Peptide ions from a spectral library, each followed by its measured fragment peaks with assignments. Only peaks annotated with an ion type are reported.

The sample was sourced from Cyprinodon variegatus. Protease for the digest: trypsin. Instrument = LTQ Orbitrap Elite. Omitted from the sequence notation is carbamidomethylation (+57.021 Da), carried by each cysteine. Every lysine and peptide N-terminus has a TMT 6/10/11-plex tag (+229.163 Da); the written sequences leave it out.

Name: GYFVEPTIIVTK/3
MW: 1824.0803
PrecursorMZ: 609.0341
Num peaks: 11
230.17 64 tag ion
376.28 59 y_1
450.25 48 b_2
477.32 73 y_2
576.39 82 y_3
597.32 70 b_3
689.47 25 y_4
696.39 58 b_4
825.43 100 b_5
1005.51 22 b_7-H2O
1023.53 39 b_7
Assignment confidence: high

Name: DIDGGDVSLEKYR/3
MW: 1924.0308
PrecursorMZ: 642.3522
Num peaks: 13
136.08 15 Y immonium
175.12 39 y_1
230.17 84 tag ion
345.20 31 b_1
458.28 20 b_2
573.31 42 b_3
687.35 15 b_5
695.44 19 y_3
802.38 100 b_6
988.48 13 b_8
1123.67 57 y_7
1352.73 16 y_10
1925.04 67 p
Assignment confidence: high

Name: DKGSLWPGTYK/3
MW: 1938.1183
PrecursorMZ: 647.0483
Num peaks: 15
136.08 6 Y immonium
159.09 26 W immonium
230.17 66 tag ion
256.13 5 internal PGT
345.20 10 b_1
376.28 34 y_1
380.24 5 b_3(2+)
423.76 45 b_4(2+)
539.34 16 y_2
640.39 14 y_3
697.41 32 y_4
794.46 65 y_5
846.51 20 b_4
931.60 100 a_5
959.59 38 b_5
Assignment confidence: high

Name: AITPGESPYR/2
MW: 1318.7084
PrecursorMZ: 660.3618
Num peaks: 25
136.08 16 Y immonium
175.12 52 y_1
230.17 100 tag ion
273.21 49 a_1
284.12 18 internal PGE
301.21 69 b_1
321.16 24 y_2-NH3
371.16 16 internal PGES
386.30 21 a_2
414.29 44 b_2
418.21 57 y_3-NH3
435.23 17 y_3
497.33 12 b_3-H2O
505.24 19 y_4-NH3
515.34 56 b_3
522.27 48 y_4
669.41 14 b_5
770.46 17 a_6
788.35 21 y_7-NH3
798.45 40 b_6
805.38 60 y_7
885.48 18 b_7
906.43 14 y_8
1019.51 18 y_9
1319.71 91 p
Assignment confidence: high

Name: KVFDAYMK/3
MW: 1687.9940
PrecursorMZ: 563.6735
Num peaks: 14
136.08 13 Y immonium
230.17 72 tag ion
376.28 31 y_1
507.32 19 y_2
559.43 21 a_1
587.43 27 b_1
670.38 11 y_3
741.42 19 y_4
948.59 100 b_4
1019.62 33 b_5
1102.58 6 y_7
1154.70 8 a_6
1182.69 10 b_6
1688.99 16 p
Assignment confidence: high